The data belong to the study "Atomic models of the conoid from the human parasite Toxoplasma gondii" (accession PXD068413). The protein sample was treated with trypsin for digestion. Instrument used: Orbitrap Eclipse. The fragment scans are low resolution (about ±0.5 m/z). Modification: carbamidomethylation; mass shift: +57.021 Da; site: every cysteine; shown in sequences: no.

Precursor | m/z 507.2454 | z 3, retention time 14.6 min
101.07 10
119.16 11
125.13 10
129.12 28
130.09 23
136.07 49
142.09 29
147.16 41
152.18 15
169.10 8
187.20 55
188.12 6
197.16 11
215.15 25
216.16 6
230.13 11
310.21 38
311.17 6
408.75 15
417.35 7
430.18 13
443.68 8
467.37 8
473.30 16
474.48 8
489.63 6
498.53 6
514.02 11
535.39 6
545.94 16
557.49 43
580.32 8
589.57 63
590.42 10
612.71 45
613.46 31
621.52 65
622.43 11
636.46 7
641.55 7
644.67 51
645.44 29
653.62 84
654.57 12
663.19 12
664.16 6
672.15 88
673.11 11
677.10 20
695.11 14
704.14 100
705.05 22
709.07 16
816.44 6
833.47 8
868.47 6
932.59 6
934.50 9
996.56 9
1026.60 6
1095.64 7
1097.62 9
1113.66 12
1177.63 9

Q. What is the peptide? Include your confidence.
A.
1. LTQSAM[Oxidation]RNEYYK (almost certain)

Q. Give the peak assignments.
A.
129.12,y1-18
136.07,imm(Y)
147.16,y1
187.20,a2
197.16,b2-18
215.15,b2
310.21,y2
430.18,b4
473.30,y3
545.94,y8(2+)
580.32,y9-18(2+)
589.57,y9(2+)
653.62,y10(2+)
704.14,y11(2+)
1177.63,y9

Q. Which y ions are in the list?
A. y1, y2, y3, y8, y9, y10 and y11.

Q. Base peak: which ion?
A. The ion y11(2+) accounts for m/z 704.14: the last 11 residues (TQSAMRNEYYK), charge 2+.